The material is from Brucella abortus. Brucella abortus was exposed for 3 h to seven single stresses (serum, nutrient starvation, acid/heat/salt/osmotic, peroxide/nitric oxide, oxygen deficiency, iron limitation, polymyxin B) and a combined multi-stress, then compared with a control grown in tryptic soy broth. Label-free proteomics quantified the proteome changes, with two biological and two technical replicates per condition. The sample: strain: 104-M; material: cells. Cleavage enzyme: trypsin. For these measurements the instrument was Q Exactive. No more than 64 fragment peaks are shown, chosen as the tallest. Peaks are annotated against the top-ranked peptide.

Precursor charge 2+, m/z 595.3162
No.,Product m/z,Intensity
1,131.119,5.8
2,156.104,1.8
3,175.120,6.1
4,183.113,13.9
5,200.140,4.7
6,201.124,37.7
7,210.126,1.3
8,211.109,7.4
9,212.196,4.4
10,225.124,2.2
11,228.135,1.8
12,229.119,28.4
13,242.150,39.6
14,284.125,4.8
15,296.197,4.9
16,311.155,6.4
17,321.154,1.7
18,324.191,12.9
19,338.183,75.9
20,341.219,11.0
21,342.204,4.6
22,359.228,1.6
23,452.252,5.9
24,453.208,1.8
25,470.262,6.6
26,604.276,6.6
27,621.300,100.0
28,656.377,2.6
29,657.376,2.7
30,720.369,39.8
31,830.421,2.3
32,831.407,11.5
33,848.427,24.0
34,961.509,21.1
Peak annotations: y1 175.12, int. QV-28 200.14, a2 201.12, b2-18 211.11, int. QV 228.14, b2 229.12, int. LQ 242.15, int. PAD 284.13, y5^2+ 311.16, y2-17 321.15, b3-18 324.19, y2 338.18, int. VLQ 341.22, b3 342.20, b4-18 452.25, y3 453.21, b4 470.26, y5-17 604.28, y5 621.30, y6 720.37, y7-18 830.42, y7-17 831.41, y7 848.43, y8 961.51
Plausible peptides:
- EVLQVPADYR	0.99
Modified residues: none
Theoretical neutral mass: 1188.6139 Da
Bonds covered: 7 of 9
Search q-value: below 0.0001
Protein match: phosphoserine transaminase (serC, Q57BJ3)
Location: 59-68
Protein's organism: Brucella abortus
Precursor neutral mass: 1188.618 Da